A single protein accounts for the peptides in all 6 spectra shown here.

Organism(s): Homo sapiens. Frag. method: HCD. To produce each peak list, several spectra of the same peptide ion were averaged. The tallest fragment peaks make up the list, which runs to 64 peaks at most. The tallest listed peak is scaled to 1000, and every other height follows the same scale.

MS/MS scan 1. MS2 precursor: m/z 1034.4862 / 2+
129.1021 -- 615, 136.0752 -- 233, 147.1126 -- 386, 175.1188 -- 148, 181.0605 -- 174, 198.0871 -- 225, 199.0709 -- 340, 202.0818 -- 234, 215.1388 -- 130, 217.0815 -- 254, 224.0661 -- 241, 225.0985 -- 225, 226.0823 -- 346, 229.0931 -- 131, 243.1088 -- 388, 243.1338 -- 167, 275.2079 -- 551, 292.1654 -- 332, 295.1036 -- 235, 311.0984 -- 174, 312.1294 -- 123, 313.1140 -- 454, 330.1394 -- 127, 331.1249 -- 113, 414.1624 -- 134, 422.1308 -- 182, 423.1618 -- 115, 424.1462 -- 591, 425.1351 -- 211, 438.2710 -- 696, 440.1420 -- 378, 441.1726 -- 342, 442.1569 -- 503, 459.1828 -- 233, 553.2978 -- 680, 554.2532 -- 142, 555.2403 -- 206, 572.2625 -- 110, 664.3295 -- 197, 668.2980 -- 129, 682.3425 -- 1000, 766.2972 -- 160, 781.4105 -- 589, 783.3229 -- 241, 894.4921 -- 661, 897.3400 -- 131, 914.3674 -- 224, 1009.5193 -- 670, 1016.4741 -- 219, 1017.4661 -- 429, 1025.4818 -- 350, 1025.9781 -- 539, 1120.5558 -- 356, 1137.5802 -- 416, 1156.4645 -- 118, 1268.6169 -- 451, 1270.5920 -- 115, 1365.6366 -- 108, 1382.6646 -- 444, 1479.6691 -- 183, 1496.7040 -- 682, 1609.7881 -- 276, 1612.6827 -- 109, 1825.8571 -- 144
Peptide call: QNSELNNMQDLVEDYKK
How sure: 0.99
Runners-up: none
Peak labels: y1-H2O 129.10, Y immonium 136.08, y1 147.11, int. SE-H2O 199.07, int. NS 202.08, int. EL-CO 215.14, int. SE 217.08, b2-H2O 225.10, b2-NH3 226.08, int. NN 229.09, b2 243.11, int. EL 243.13, y2 275.21, int. YK 292.17, b3-H2O 312.13, b3-NH3 313.11, b3 330.14, int. NSE 331.12, y3 438.27, b4-H2O 441.17, b4-NH3 442.16, b4 459.18, y4 553.30, b5-H2O 554.25, b5-NH3 555.24, b5 572.26, y5-H2O 664.33, b6-H2O 668.30, y5 682.34, y6 781.41, b7-NH3 783.32, y7 894.49, b8-NH3 914.37, y8 1009.52, precursor-H2O++ 1025.48, precursor-NH3++ 1025.98, y9-NH3 1120.56, y9 1137.58, b10-H2O 1156.46, y10 1268.62, y11-NH3 1365.64, y11 1382.66, y12-NH3 1479.67, y12 1496.70, y13 1609.79, b14-H2O 1612.68, y15 1825.86

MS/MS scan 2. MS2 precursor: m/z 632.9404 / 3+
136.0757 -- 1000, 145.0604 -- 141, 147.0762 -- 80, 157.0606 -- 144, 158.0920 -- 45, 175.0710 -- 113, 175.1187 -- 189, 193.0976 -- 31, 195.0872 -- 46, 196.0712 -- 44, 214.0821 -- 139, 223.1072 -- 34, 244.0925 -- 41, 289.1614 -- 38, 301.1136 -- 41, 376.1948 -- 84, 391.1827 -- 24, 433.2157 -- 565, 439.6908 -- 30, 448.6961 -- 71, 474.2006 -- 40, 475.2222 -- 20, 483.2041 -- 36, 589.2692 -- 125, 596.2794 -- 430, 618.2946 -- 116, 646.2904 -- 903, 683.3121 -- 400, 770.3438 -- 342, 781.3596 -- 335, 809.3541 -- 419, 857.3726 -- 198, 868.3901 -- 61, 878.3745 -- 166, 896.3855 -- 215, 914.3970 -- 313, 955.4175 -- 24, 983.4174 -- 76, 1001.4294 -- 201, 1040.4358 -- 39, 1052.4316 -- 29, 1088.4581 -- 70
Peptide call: RGSSSGGGYSSGSSSYGSGGR
How sure: 0.99
Runners-up: none
Peak labels: Y immonium 136.08, int. GS 145.06, int. SS-CO 147.08, int. SS-H2O 157.06, y1-NH3 158.09, int. SS 175.07, y1 175.12, y3 289.16, y4 376.19, y5 433.22, b10-H2O++ 439.69, b10++ 448.70, b5 475.22, b11-H2O++ 483.20, b7 589.27, y6 596.28, a8 618.29, b8 646.29, y7 683.31, y8 770.34, a9 781.36, b9 809.35, y9 857.37, a10 868.39, b10-H2O 878.37, b10 896.39, y10 914.40, a11 955.42, b11 983.42, y11 1001.43, b12 1040.44, y12 1088.46

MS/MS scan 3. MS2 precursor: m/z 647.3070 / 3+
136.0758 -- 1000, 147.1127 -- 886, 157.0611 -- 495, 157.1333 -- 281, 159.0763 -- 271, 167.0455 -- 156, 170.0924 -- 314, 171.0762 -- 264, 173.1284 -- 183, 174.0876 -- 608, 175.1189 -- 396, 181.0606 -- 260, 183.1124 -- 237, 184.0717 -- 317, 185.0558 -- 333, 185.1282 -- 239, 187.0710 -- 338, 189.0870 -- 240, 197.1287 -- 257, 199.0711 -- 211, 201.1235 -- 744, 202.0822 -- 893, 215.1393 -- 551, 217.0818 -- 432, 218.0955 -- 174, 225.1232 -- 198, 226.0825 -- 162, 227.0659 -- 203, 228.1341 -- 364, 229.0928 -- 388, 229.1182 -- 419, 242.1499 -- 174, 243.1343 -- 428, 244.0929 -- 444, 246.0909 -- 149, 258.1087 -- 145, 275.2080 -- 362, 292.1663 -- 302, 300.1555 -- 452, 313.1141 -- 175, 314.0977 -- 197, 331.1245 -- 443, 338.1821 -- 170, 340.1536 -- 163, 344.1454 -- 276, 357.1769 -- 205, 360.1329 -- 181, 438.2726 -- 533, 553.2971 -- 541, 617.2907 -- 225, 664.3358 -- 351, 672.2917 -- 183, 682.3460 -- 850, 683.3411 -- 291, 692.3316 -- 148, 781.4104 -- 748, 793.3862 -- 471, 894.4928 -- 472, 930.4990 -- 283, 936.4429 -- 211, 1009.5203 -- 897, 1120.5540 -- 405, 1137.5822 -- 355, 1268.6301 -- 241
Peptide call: NSELNNMQDLVEDYKK
How sure: 0.99
Runners-up: none
Peak labels: Y immonium 136.08, y1 147.11, a2 174.09, b2-H2O 184.07, b2-NH3 185.06, int. SE-CO 189.09, int. SE-H2O 199.07, int. DL-CO 201.12, b2 202.08, int. EL-CO 215.14, int. SE 217.08, int. NM-CO 218.10, int. EL-H2O 225.12, int. LN 228.13, int. NN 229.09, int. DL 229.12, int. EL 243.13, int. QD 244.09, int. NM 246.09, y2 275.21, int. YK 292.17, b3-H2O 313.11, b3-NH3 314.10, b3 331.12, int. VED 344.15, int. ELN 357.18, int. NNM 360.13, y3 438.27, y4 553.30, y5-H2O 664.34, b6 672.29, y5 682.35, y5 isotope 683.34, y6 781.41, y7 894.49, y8 1009.52, y9-NH3 1120.55, y9 1137.58, y10 1268.63

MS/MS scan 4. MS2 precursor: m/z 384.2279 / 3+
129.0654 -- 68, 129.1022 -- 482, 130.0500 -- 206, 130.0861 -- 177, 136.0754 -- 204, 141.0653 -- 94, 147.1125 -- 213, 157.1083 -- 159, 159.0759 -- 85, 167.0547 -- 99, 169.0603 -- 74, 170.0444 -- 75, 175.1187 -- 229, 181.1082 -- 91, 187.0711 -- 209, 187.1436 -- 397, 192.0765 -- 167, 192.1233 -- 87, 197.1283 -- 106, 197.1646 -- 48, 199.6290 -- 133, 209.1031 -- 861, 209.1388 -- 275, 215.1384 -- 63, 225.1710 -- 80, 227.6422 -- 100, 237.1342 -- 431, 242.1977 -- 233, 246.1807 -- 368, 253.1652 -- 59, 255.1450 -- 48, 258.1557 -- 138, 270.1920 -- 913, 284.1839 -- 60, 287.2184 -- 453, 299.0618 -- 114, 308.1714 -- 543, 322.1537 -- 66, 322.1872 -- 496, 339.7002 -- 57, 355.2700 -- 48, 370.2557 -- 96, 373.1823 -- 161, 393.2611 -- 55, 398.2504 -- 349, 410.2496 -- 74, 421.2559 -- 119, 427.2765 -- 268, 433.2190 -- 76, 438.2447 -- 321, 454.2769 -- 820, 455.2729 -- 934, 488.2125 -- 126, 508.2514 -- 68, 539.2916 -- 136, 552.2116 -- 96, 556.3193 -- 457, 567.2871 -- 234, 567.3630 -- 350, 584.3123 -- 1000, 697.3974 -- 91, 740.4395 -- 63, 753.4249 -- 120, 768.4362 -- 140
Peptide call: RLQGEIAHVK
How sure: 0.99
Runners-up: none
Peak labels: y1-H2O 129.10, y1-NH3 130.09, y1 147.11, int. GE-CO 159.08, int. GE-H2O 169.06, int. AH-CO 181.11, int. GE 187.07, y3++ 192.12, b3++ 199.63, int. AH 209.10, int. HV-CO 209.14, y4++ 227.64, int. HV 237.13, a2 242.20, y2 246.18, b2-NH3 253.17, b2 270.19, y5++ 284.18, int. AHV 308.17, int. IAH 322.19, y6-H2O++ 339.70, a3 370.26, b3 398.25, int. IAHV 421.26, a4 427.28, b4-NH3 438.24, y4 454.28, b4 455.27, a5 556.32, b5-NH3 567.29, y5 567.36, b5 584.31, b6 697.40, a7 740.44, y7 753.42, b7 768.44

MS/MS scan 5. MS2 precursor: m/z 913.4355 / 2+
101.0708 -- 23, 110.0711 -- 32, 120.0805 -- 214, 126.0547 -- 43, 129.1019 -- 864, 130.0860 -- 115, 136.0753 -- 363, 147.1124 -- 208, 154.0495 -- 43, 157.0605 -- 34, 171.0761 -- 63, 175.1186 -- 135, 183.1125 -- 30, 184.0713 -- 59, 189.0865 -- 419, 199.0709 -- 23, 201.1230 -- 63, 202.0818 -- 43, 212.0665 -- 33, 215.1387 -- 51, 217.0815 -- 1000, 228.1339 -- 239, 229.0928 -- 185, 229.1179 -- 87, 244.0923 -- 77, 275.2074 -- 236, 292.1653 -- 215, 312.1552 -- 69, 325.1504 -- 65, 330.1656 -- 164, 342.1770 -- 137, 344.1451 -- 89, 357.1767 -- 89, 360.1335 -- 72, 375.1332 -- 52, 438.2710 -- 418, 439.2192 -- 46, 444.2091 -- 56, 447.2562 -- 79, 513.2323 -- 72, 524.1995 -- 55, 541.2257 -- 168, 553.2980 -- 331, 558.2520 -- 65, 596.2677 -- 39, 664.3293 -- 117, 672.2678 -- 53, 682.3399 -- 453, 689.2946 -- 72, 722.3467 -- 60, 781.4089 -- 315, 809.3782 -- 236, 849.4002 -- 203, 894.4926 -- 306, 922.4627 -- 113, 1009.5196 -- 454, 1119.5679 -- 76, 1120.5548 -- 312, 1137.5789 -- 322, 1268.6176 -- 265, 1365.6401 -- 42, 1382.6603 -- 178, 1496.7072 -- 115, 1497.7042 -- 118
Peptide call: SELNNMQDLVEDYKK
How sure: 0.99
Runners-up: none
Peak labels: Q immonium 101.07, y1-H2O 129.10, y1-NH3 130.09, Y immonium 136.08, y1 147.11, a2 189.09, b2-H2O 199.07, int. DL-CO 201.12, b2 217.08, int. LN 228.13, int. NN 229.09, int. DL 229.12, int. QD 244.09, y2 275.21, int. YK 292.17, b3-H2O 312.16, b3 330.17, int. LNN 342.18, int. VED 344.15, int. ELN 357.18, int. NNM 360.13, int. MQD 375.13, y3 438.27, b4 444.21, b5-NH3 541.23, y4 553.30, b5 558.25, y5-H2O 664.33, b6-NH3 672.27, y5 682.34, b6 689.29, y6 781.41, y7 894.49, y8 1009.52, y9-H2O 1119.57, y9-NH3 1120.55, y9 1137.58, y10 1268.62, y11-NH3 1365.64, y11 1382.66, y12 1496.71, y12 isotope 1497.70

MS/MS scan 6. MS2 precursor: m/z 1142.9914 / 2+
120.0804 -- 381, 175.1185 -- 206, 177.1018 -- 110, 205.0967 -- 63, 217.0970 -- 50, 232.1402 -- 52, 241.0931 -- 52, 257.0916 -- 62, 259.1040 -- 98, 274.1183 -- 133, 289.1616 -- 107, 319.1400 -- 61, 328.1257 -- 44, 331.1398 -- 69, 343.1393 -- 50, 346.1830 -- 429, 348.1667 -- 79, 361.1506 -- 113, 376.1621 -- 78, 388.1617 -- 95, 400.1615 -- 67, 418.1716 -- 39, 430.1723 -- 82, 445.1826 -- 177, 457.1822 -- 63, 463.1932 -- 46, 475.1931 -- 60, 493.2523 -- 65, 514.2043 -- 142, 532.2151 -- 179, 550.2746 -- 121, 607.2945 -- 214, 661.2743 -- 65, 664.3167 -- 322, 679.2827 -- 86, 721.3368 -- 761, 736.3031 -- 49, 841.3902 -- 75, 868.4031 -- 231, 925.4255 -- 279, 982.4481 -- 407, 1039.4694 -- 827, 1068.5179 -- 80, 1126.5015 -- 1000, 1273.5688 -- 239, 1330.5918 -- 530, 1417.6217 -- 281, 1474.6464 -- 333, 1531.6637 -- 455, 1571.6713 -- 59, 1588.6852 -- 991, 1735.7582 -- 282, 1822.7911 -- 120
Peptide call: GFGGGSSFGGGSGFSGGGFGGGGFGGGR
How sure: 0.99
Runners-up: none
Peak labels: F immonium 120.08, y1 175.12, a2 177.10, b2 205.10, y2 232.14, int. GGGS 259.10, y3 289.16, b4 319.14, y4 346.18, a5 348.17, b5 376.16, b6-H2O 445.18, b6 463.19, y5 493.25, b7-H2O 532.22, y6 550.27, y7 607.29, y8 664.32, b8-H2O 679.28, y9 721.34, b9-H2O 736.30, y10 868.40, y11 925.43, y12 982.45, y13 1039.47, y14 1126.50, y15 1273.57, y16 1330.59, y18 1474.65, y19 1531.66, y20-NH3 1571.67, y20 1588.69, y22 1822.79

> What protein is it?
Keratin, type II cytoskeletal 2 epidermal (KRT2, P35908).

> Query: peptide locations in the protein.
GFGGGSSFGGGSGFSGGGFGGGGFGGGR (95-122), QNSELNNMQDLVEDYKK (250-266), NSELNNMQDLVEDYKK (251-266), SELNNMQDLVEDYKK (252-266), RLQGEIAHVK (405-414), RGSSSGGGYSSGSSSYGSGGR (524-544).

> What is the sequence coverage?
76 of 639 amino acid residues (12%).